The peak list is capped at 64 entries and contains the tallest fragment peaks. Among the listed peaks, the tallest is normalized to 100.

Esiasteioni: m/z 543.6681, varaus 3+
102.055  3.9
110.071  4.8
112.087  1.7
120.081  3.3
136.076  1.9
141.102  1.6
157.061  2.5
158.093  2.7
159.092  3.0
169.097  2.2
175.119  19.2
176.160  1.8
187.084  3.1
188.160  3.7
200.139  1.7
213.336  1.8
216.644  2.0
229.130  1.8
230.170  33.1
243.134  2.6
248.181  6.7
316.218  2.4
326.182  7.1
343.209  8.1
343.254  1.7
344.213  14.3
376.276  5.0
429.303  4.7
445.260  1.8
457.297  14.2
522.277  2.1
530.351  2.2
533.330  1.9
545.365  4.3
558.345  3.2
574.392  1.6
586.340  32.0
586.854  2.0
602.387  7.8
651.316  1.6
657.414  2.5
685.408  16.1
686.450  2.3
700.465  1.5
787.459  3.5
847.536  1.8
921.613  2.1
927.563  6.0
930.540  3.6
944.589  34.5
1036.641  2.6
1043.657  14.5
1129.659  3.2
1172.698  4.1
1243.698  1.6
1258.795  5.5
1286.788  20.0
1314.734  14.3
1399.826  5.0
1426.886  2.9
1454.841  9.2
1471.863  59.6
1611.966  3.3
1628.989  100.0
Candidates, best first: {"(tmt)-NIEVPFK(tmt)PAR": "secure"}
Modified residues: a TMT 6/10/11-plex tag on the N-terminus and a TMT 6/10/11-plex tag on K7
Chemical formula: C70[13C]8H127N17[15N]2O18
Mass error: +0.6 ppm
Matched intensity: 68%
Cleavages seen: 8 of 9
Protein: Cytoplasmic aconitate hydratase (ACO1, P21399)
Measured neutral mass: 1627.982 Da
Residues the ladder does not order: P8-A9
Assignments: 1628.989 -> parent; 944.589 -> y6; 230.170 -> whole tag; 586.340 -> b3; 1286.788 -> b7; 175.119 -> y1; 685.408 -> b4; 1043.657 -> y7; 344.213 -> b1; 457.297 -> b2; 343.209 -> y3; 602.387 -> internal PFK(tmt); 326.182 -> y3-NH3; 927.563 -> y6-NH3; 1258.795 -> a7; 429.303 -> a2; 1172.698 -> y8; 102.055 -> imm E; 120.081 -> imm F; 558.345 -> a3; 158.093 -> y1-NH3; 657.414 -> a4; 316.218 -> a1; 586.854 -> y8++; 847.536 -> y5; 229.130 -> y2-NH3; 112.087 -> imm R-NH3; 700.465 -> y4

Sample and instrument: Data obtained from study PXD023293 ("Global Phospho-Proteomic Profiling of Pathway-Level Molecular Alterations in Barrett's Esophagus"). The origin of the sample is Homo sapiens. Conditions of this sample: material: esophageal biopsy; multiplexed: Barrett's esophagus, paired adjacent normal and non-Barrett's control biopsies. Protein digestion was performed with trypsin. The experiment used Q Exactive HF-X as its mass spectrometer. Peaks come from MaxQuant's processed lists, in which most multiply charged fragments are given as 1+.